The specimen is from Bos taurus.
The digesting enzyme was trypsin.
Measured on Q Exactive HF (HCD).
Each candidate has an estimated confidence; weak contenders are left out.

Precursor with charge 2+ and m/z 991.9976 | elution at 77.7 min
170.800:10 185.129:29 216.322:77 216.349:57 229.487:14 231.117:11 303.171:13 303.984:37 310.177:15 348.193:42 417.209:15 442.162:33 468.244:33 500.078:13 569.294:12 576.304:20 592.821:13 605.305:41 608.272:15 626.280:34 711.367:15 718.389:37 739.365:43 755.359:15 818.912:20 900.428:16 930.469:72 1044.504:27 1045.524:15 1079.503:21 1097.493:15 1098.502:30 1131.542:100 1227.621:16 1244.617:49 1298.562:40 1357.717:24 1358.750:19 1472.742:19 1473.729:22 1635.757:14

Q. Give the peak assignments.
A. 185.129 b2, 310.177 y2, 348.193 b3, 442.162 int. YYD, 468.244 y4, 605.305 y5, 608.272 b5-H2O, 626.280 b5, 711.367 a6, 718.389 y6, 739.365 b6, 930.469 y8, 1044.504 y9, 1131.542 y10, 1244.617 y11, 1357.717 y12, 1472.742 y13

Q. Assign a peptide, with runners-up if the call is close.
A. ALYYDLISNPDIHGTYK
Probability correct: 99%